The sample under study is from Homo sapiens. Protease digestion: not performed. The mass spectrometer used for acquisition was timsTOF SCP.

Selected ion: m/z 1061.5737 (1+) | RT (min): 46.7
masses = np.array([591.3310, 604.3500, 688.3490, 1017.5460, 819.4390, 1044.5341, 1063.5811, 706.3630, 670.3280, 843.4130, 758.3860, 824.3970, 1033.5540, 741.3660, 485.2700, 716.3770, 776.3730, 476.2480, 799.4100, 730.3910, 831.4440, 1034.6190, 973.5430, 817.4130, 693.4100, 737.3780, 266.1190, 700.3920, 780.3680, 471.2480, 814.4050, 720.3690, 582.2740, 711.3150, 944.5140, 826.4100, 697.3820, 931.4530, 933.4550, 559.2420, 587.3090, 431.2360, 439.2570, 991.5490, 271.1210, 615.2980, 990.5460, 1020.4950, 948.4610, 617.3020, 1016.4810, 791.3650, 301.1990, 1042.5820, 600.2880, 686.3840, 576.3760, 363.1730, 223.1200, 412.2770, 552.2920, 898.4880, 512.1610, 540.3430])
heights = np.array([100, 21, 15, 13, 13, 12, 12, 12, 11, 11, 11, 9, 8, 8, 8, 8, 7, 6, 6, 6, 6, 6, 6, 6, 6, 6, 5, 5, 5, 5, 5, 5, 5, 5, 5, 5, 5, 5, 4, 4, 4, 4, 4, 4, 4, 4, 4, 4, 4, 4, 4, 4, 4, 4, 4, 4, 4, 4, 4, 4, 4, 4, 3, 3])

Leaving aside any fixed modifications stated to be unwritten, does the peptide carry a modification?
No modification to report.

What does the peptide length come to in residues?
Peptide length = 9 residues.

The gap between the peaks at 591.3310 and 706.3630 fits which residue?
Observed 115.0320, residue mass 115.0269, matched to aspartate (D).

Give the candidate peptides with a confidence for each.
IELDMRTIA 0.99

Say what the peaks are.
y5	591.33
y6	706.36
y7	819.44
b4	471.25
b6	758.39
y6-H2O	688.35
y8-NH3	931.45
b6-NH3	741.37
a6	730.39
prec-NH3	1044.53

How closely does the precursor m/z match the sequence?
Error in ppm: +7.3 (calculated m/z 1061.5660).